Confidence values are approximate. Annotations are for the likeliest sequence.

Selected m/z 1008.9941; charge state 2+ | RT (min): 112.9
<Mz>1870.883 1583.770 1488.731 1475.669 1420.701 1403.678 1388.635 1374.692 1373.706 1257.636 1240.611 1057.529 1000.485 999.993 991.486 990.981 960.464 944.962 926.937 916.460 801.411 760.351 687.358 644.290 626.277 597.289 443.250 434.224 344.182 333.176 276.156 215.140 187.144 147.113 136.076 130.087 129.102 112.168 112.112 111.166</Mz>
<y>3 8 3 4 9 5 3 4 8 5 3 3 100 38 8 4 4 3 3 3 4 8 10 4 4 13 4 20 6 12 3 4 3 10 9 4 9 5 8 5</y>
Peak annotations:
147.11  y1
276.16  y2
333.18  y3
434.22  y4
597.29  y5
760.35  y6
960.46  y8
1373.71  y12
687.36  y12²⁺
1488.73  y13
801.41  y14²⁺
916.46  y16²⁺
944.96  y17²⁺
644.29  b6
1057.53  b10
1257.64  b12
1420.70  b13
1583.77  b14
1870.88  b17
129.10  y1-H2O
130.09  y1-NH3
626.28  b6-H2O
1240.61  b12-NH3
1403.68  b13-NH3
926.94  b17-H2O²⁺
999.99  parent-H2O²⁺
1000.49  parent-NH3²⁺
344.18  TEI internal
136.08  Y immonium
First choice: QGTEIDGRSISLYYTGEK
P(correct): 99%
Alternatives: none
Theoretical neutral mass: 2015.9800 Da | Mass error: -3.1 ppm | Cleavages seen: 12 of 17 | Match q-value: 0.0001 | Source protein: Nucleolin (NCL, P19338) | Order not fixed by the main ion series: T3-E4, G7-I10, S11-L12

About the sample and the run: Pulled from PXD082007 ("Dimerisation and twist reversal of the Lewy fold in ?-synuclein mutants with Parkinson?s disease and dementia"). The sample is from Homo sapiens. Sarkosyl-insoluble pellets dissolved in hexafluoroisopropanol, dried, reduced/alkylated in urea, digested with Lys-C then trypsin, desalted on C18/Poros R3 stage tips; label-free LC-MS/MS on Q Exactive Plus Orbitrap. Recorded for this sample: material: brain; extract: sarkosyl-insoluble fraction; method: label-free LC-MS/MS, Q Exactive Plus. Protease for the digest: trypsin. MS2 fragmentation method: HCD.